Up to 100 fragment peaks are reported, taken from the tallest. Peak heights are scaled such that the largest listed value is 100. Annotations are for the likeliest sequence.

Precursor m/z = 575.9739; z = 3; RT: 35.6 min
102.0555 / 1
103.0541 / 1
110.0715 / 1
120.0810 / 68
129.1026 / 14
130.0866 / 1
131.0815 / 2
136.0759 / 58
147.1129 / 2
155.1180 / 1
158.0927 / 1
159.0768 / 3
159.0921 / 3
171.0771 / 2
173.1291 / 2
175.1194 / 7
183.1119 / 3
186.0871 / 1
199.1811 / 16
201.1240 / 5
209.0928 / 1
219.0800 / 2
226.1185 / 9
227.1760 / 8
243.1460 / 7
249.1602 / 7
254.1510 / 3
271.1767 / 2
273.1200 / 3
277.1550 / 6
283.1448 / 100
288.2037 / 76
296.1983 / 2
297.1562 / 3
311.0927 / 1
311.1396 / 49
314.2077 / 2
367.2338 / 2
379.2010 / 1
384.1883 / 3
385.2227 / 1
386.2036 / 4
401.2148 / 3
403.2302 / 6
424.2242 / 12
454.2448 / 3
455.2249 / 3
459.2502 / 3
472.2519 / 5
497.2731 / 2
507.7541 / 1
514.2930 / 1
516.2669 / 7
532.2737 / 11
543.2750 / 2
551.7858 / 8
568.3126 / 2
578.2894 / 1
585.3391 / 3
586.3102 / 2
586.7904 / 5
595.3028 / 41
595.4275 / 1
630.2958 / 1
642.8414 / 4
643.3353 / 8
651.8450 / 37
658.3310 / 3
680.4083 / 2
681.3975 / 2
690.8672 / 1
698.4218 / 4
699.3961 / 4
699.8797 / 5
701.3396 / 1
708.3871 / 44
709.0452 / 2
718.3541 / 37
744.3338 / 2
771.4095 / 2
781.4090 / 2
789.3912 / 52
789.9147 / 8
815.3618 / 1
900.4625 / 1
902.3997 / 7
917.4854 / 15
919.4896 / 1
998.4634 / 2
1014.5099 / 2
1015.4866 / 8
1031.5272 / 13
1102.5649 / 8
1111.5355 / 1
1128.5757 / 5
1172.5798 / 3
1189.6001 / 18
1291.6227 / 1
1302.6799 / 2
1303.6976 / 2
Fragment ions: {"175.12": "y_1 +R", "288.20": "y_2 +L", "403.23": "y_3 +D", "532.27": "y_4 +E", "718.35": "y_5 +W", "789.39": "y_6 +A", "917.49": "y_7 +K", "459.25": "y_7^2", "1031.53": "y_8 +N", "516.27": "y_8^2", "1102.56": "y_9 +A", "551.79": "y_9^2", "1189.60": "y_10 +S", "595.30": "y_10^2", "1302.68": "y_11 +L", "651.85": "y_11^2", "708.39": "y_12^2 +L", "789.91": "y_13^2 +Y", "311.14": "b_2 +FY", "424.22": "b_3 +L", "158.09": "y_1-NH3", "271.18": "y_2-NH3", "385.22": "y_3-H2O", "386.20": "y_3-NH3", "900.46": "y_7-NH3", "1014.51": "y_8-NH3", "507.75": "y_8-NH3^2", "543.28": "y_9-NH3^2", "1172.58": "y_10-NH3", "586.79": "y_10-NH3^2", "642.84": "y_11-H2O^2", "643.34": "y_11-NH3^2", "699.88": "y_12-NH3^2", "781.41": "y_13-NH3^2", "283.14": "a_2", "131.08": "internal-SA-CO", "159.08": "internal-SA", "173.13": "internal-LS-CO", "183.11": "internal-LS-H2O", "186.09": "internal-AN", "199.18": "internal-LL-CO", "201.12": "internal-LS", "227.18": "internal-LL", "243.15": "internal-NK", "249.16": "internal-YL-CO", "273.12": "internal-SAN", "277.16": "internal-YL", "296.20": "internal-LLS-H2O", "314.21": "internal-LLS", "401.21": "internal-SANK", "102.06": "Imm-E", "120.08": "Imm-F", "136.08": "Imm-Y", "159.09": "Imm-W"}
Best candidate: FYLLSANKAWEDLR
Posterior probability: 99%
Modified residues: none | Theoretical neutral mass: 1724.8886 Da | Error: +6.5 ppm | Bonds covered: 13 of 13 | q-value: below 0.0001 | Protein: Isoleucine--tRNA ligase (ileS, Q6LX78) | Neutral mass: 1724.900 Da

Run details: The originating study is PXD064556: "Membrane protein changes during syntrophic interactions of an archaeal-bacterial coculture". The study covers Nitratidesulfovibrio vulgaris str. Hildenborough and Methanococcus maripaludis S2. The sample: treatment: monoculture; material: whole cells; medium: CCMA medium, anaerobic, 37 °C; time: stationary phase. The proteins had been digested by trypsin. Spectra were acquired by HCD fragmentation; the instrument was Orbitrap Exploris 480.